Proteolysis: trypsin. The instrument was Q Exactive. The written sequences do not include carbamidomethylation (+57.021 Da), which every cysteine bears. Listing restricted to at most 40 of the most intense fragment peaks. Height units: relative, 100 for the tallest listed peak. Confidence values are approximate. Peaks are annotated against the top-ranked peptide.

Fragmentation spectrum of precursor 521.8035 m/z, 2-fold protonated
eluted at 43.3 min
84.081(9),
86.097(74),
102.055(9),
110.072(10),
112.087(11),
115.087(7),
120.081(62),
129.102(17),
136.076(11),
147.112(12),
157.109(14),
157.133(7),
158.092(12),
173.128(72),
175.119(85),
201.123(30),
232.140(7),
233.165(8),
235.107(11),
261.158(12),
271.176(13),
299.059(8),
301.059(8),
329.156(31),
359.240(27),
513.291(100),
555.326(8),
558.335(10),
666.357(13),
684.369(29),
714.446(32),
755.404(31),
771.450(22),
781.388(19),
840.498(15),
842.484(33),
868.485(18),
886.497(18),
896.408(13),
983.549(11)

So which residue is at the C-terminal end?
Arginine, written R.

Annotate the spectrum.
175.119 = y1, 359.240 = y3, 714.446 = y6, 886.497 = y8, 329.156 = b3, 555.326 = b5, 684.369 = b6, 755.404 = b7, 868.485 = b8, 157.109 = y1-H2O, 158.092 = y1-NH3, 271.176 = y2-NH3, 666.357 = b6-H2O, 840.498 = a8, 513.291 = p-NH3++, 86.097 = immonium L/I, 102.055 = immonium E, 112.087 = immonium R-NH3

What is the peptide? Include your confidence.
1. RGDIIEAIR [99%]

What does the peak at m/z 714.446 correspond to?
m/z 714.446, ion y6, the last 6 residues (IIEAIR), charge 1+.

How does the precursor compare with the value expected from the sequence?
Since the calculated m/z is 521.8038, the error works out to -0.6 ppm.